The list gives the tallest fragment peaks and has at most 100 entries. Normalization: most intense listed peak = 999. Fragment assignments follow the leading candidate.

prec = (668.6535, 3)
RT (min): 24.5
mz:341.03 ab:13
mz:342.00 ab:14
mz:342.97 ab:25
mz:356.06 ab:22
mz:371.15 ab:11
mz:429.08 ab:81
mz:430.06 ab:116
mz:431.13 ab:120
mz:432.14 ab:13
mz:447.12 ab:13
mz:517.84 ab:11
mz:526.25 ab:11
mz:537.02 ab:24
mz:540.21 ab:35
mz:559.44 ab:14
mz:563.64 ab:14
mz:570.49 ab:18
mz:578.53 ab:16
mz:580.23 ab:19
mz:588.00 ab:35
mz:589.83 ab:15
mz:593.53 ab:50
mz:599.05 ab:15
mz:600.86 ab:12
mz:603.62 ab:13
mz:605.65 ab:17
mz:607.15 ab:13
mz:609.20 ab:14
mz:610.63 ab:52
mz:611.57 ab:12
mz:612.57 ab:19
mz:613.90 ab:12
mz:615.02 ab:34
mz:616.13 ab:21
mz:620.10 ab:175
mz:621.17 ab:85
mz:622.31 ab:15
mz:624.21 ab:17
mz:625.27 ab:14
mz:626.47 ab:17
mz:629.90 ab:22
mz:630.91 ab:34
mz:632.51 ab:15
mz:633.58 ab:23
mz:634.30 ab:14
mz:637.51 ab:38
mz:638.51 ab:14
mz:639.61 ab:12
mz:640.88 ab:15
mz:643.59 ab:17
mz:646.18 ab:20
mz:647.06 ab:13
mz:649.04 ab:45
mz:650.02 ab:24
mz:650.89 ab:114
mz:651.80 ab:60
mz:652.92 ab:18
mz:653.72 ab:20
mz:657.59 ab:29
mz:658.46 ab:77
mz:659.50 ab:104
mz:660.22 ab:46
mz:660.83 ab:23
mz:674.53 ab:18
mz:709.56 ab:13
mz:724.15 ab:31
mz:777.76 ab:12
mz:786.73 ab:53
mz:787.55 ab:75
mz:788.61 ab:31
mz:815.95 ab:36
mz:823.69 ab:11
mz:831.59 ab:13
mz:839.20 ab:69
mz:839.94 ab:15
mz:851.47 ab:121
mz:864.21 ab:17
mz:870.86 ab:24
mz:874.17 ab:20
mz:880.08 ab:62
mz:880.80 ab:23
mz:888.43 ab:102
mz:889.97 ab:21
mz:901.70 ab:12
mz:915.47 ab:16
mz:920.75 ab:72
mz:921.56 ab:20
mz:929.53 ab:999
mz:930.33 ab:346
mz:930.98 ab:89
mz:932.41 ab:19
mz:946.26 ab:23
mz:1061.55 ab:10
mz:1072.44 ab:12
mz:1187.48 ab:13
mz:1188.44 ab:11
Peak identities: 929.53 (b17²⁺); 620.10 (b17³⁺); 851.47 (b15²⁺); 659.50 (y12²⁺); 888.43 (y16²⁺); 429.08 (b4); 658.46 (b12²⁺); 540.21 (b5-H2O); 537.02 (b10²⁺)
Candidate: LDVTEEADKADKEQEGVQ
How sure: 99%
Modifications: none
Elemental formula: C82H134N22O36
Mass error: +2.8 ppm
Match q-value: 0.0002
Protein match: AzlC family ABC transporter permease (B2M23_16635, A0AAC9QWL6)
Protein positions: 223-240
Organism: Eubacterium limosum
Stretches of unproven order: L1-D2, V3-T4, A7-A10, D11-K12, E13-E15, G16-V17

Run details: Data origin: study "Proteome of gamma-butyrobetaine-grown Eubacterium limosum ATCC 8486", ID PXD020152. Species: Eubacterium limosum. Experimental condition: strain: ATCC 8486; genome: CP019962.1; material: cells; treatment: gamma-butyrobetaine as growth substrate; dose: 50 mM; medium: defined anaerobic low salt medium. Cleavage enzyme: trypsin. Analysis was carried out on Orbitrap Fusion. Fragment tolerance: 0.5 m/z.